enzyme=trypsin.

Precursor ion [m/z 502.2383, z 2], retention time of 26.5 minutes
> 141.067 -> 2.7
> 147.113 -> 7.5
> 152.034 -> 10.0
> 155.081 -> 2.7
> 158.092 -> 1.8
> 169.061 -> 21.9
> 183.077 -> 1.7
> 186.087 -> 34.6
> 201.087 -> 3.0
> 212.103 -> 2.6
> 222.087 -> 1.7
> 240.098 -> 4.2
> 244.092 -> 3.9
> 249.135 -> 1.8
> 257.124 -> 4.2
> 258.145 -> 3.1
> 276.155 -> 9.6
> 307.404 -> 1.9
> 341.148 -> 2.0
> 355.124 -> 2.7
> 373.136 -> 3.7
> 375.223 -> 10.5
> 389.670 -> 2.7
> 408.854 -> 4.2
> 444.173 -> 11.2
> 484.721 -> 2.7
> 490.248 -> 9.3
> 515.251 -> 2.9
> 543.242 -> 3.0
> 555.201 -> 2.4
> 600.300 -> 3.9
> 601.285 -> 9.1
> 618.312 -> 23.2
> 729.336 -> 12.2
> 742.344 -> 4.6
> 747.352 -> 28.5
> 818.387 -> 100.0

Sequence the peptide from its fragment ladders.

Taking the precursor at m/z 502.2383 with its charge of 2+, we get a neutral mass of 1002.462 Da.

For the y series, read from the C-terminus and start from water plus a proton (19.018):
y1 147.113: +128.095 = K
y2 276.155: +129.042 = E
y3 375.223: +99.068 = V
y4 490.248: +115.025 = D
y5 618.312: +128.064 = Q
y6 747.352: +129.040 = E
y7 818.387: +71.035 = A
From the final y ion to the whole peptide (MH+): 185.08 = a gap that could be A + N, or G + Q

Here is the b series, read from the N-terminus and starting from a proton (1.007):
b2 186.087: +185.080 = a gap that could be A + N, or G + Q
b3 257.124: +71.037 = A

From these steps alone: <gap 185.080>AEQDVEK.

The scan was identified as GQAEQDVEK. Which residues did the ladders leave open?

- GQ: calculated 185.080, observed 185.080
Its calculated mass is 1002.462 Da, and the precursor gives 1002.462.

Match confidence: 99%
Fragment assignments: y7 818.387, b2 186.087, y6 747.352, y5 618.312, b2-NH3 169.061, y6-H2O 729.336, internal AEQD 444.173, y3 375.223, y2 276.155, y4 490.248, y5-NH3 601.285, y1 147.113, b3 257.124, b3-NH3 240.098, y5-H2O 600.300, internal QD 244.092, internal EQD 373.136, y2-H2O 258.145, internal AE 201.087, internal EQD-H2O 355.124, a2 158.092, internal AE-H2O 183.077